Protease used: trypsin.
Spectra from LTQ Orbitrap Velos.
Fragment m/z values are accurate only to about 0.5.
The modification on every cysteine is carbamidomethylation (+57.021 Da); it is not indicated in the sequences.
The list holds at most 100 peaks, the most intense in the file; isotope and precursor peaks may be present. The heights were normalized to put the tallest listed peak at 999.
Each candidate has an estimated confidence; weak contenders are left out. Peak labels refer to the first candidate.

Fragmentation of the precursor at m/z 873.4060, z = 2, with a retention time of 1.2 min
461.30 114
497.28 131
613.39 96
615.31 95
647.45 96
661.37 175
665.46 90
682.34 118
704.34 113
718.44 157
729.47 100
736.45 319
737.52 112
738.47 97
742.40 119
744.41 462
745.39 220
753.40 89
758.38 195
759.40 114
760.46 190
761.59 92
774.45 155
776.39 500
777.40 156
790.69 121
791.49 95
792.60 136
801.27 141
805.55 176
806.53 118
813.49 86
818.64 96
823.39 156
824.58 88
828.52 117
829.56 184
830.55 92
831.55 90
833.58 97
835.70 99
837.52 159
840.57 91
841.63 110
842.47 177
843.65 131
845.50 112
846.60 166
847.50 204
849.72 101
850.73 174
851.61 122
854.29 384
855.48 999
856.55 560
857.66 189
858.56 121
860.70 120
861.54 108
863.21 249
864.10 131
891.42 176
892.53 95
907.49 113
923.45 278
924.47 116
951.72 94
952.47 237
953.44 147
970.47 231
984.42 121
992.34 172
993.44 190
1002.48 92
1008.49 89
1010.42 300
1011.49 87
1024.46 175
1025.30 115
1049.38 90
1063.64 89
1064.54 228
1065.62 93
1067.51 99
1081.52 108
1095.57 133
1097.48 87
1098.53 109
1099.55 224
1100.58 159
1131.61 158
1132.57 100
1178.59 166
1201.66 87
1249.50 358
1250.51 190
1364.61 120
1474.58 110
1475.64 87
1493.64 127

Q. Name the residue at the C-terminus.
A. F, that is, phenylalanine.

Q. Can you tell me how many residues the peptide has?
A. Residues: 16.

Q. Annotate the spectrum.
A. b5 497.28, b7 665.46, y5 682.34, b8 736.45, b8 M+1 737.52, y6 753.40, b10 or y8-NH3 993.44, y8 1010.42, y8 M+1 1011.49, b11 1064.54, b11 M+1 1065.62, y9 1081.52, b12 1178.59, y11 1249.50, y11 M+1 1250.51, b13 1364.61, y13 1474.58, b14 1493.64

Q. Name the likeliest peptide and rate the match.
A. GLTPQPAAEQANWESF [almost certain, 99%]

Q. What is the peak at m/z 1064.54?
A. Ion: b11. m/z: 1064.54. Corresponds to the first 11 residues (GLTPQPAAEQA), charge 1+.

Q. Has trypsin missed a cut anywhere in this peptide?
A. There are none.

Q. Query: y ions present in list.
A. y5, y6, y8, y9, y11 and y13.